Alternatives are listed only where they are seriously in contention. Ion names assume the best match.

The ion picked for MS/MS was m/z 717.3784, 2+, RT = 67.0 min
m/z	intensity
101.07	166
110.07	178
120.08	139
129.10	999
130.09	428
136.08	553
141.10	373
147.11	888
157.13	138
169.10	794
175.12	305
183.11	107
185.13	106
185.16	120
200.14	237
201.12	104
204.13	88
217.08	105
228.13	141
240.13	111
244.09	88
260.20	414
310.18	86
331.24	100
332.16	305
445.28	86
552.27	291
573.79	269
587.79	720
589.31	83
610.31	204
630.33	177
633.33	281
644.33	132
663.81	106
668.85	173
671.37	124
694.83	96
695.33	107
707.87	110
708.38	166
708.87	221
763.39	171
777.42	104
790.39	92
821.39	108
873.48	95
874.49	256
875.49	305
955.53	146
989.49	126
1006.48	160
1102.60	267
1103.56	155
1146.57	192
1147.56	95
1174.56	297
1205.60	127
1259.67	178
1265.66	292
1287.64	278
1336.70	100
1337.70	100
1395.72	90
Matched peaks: 101.07 Q immonium; 120.08 F immonium; 129.10 y1-H2O; 130.09 y1-NH3; 136.08 Y immonium; 141.10 a2; 147.11 y1; 157.13 internal-AL-CO; 169.10 b2; 185.13 internal-AL; 244.09 internal-EN; 260.20 y2; 331.24 y3; 332.16 b3; 445.28 y4; 552.27 b9++; 587.79 b10++; 633.33 y10++; 644.33 b11++; 668.85 y11++; 671.37 y6; 708.38 p-H2O++; 708.87 p-NH3++; 763.39 b6; 955.53 y8; 989.49 b8; 1102.60 y9; 1146.57 a10; 1174.56 b10; 1265.66 y10; 1287.64 b11; 1336.70 y11; 1337.70 y11 M+1
First choice: PAYFQRPENALK 99%
Chemical formula: C66H100N18O18
Monoisotopic mass: 1432.7463 Da
Precursor mass error: -2.8 ppm
Bonds covered: 9 of 11
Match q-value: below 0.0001
Order not shown by the fragments: Q5-R6, P7-E8

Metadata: Species listed for the study: Homo sapiens and Mus musculus. Proteins were cut into peptides with trypsin. Source instrument: Q Exactive.